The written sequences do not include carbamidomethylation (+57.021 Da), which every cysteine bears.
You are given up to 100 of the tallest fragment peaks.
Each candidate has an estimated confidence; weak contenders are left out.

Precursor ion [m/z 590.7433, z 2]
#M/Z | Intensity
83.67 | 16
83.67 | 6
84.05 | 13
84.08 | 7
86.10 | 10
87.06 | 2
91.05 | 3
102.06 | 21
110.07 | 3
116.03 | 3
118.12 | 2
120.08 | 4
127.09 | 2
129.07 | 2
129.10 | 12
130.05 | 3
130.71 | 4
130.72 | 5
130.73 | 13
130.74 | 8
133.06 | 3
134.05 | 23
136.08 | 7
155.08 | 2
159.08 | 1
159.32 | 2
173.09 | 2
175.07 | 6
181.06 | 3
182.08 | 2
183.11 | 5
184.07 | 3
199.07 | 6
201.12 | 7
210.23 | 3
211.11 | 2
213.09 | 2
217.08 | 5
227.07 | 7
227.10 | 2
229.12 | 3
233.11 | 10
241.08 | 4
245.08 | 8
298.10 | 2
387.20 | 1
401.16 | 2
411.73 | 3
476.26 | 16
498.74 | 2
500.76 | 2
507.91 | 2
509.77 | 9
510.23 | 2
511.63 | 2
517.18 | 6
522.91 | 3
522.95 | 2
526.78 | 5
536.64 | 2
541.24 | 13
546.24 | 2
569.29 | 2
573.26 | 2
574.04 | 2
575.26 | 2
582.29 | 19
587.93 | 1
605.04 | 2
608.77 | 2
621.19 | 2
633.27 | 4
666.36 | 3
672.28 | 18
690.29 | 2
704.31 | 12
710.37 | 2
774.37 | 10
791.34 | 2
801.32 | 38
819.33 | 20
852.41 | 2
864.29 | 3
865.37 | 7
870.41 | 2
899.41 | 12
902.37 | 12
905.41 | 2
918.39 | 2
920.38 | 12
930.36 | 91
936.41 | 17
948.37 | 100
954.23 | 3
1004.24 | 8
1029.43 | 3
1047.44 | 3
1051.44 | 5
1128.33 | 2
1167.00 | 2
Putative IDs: {"EDASRMEEVD": "secure, 99%"}
Theoretical neutral mass: 1179.4714 Da | Precursor mass error: +0.6 ppm | Cleavages seen: 7 of 9 | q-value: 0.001 | Observed mass: 1179.472 Da | Residues the ladder does not order: S4-M6
Marked peaks: 84.05 imm(E-H2O), 102.06 a1, 116.03 y1-H2O, 134.05 y1, 159.08 AS internal, 201.12 EV-CO internal, 211.11 EV-H2O internal, 217.08 a2, 227.07 b2-H2O, 229.12 EV internal, 233.11 y2, 245.08 b2, 298.10 b3-H2O, 401.16 b7-H2O++, 541.24 b5-H2O, 546.24 RMEE internal, 672.28 b6-H2O, 690.29 b6, 791.34 a7, 801.32 b7-H2O, 819.33 b7, 865.37 y7, 918.39 y8-H2O, 920.38 a8, 930.36 b8-H2O, 936.41 y8, 948.37 b8, 1029.43 b9-H2O, 1047.44 b9, 1051.44 y9

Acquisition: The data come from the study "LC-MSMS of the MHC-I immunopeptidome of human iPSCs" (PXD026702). The sample originates from Homo sapiens. Sample conditions: strain: Fibro-iPSC; material: cells; treatment: untreated; extract: MHC class I immunoprecipitation (W6/32). Keep in mind that nobody digested this sample with a protease before measuring it. Acquisition was done on Q Exactive HF.